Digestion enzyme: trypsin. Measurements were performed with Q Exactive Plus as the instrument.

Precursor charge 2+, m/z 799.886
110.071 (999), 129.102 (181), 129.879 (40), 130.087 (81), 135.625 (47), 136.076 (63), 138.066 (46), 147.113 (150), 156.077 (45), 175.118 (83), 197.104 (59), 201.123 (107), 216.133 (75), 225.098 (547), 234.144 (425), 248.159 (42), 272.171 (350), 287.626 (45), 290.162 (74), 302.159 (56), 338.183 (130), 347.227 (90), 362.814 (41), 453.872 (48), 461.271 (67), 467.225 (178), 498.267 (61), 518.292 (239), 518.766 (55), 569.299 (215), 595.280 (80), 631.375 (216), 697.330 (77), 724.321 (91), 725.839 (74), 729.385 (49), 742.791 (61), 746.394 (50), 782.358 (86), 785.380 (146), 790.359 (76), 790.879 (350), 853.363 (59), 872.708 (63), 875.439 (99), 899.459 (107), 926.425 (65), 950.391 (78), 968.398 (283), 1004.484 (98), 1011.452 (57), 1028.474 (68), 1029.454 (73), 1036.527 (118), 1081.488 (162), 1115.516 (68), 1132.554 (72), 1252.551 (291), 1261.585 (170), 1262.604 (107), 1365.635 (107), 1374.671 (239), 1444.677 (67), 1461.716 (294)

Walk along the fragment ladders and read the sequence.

Converting the precursor at m/z 799.886 (2+) to neutral mass gives 1597.757 Da.

Reading from the C-terminal end, the y series starts at water plus a proton (19.018):
y1 147.113: +128.095 = K
y2 234.144: +87.031 = S
y3 347.227: +113.083 = L/I
y4 461.271: +114.044 = N
y5 518.292: +57.021 = G
y6 631.375: +113.083 = L/I
y7 746.394: +115.019 = D
y8 875.439: +129.045 = E
y9 1004.484: +129.045 = E
y10 1132.554: +128.070 = Q
y11 1261.585: +129.031 = E
y12 1374.671: +113.086 = L/I
y13 1461.716: +87.045 = S
MH+ minus the last y ion: 137.05 = H

b series, read from the N-terminus, starting from a proton (1.007):
b2 225.098: +224.091 = a gap that fits H + S (order open)
b3 338.183: +113.085 = L/I
b4 467.225: +129.042 = E
b5 595.280: +128.055 = Q
b6 724.321: +129.041 = E
b7 853.363: +129.042 = E
b8 968.398: +115.035 = D
b9 1081.488: +113.090 = L/I
b11 1252.551: +171.063 = a gap that fits G + N (order open)
b12 1365.635: +113.084 = L/I
Spacing between the final b ion and MH+ minus water: 215.12 = a gap that fits K + S (order open)

Answer: the peptide is HSLEQEEDIGNISK, with calculated mass 1597.758 Da. Telling L from I takes more than these masses.

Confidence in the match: very strong, 99%
Fragment assignments:
147.113 → y_1 +K
234.144 → y_2 +S
347.227 → y_3 +I
461.271 → y_4 +N
518.292 → y_5 +G
631.375 → y_6 +I
746.394 → y_7 +D
875.439 → y_8 +E
1004.484 → y_9 +E
1132.554 → y_10 +Q
1261.585 → y_11 +E
1374.671 → y_12 +L
1461.716 → y_13 +S
225.098 → b_2 +HS
338.183 → b_3 +L
467.225 → b_4 +E
595.280 → b_5 +Q
724.321 → b_6 +E
853.363 → b_7 +E
968.398 → b_8 +D
1081.488 → b_9 +I
1252.551 → b_11 +GN
1365.635 → b_12 +I
129.102 → y_1-H2O
130.087 → y_1-NH3
216.133 → y_2-H2O
729.385 → y_7-NH3
1115.516 → y_10-NH3
1444.677 → y_13-NH3
950.391 → b_8-H2O
197.104 → a_2
790.879 → precursor-H2O 2+
201.123 → internal SL
110.071 → immonium H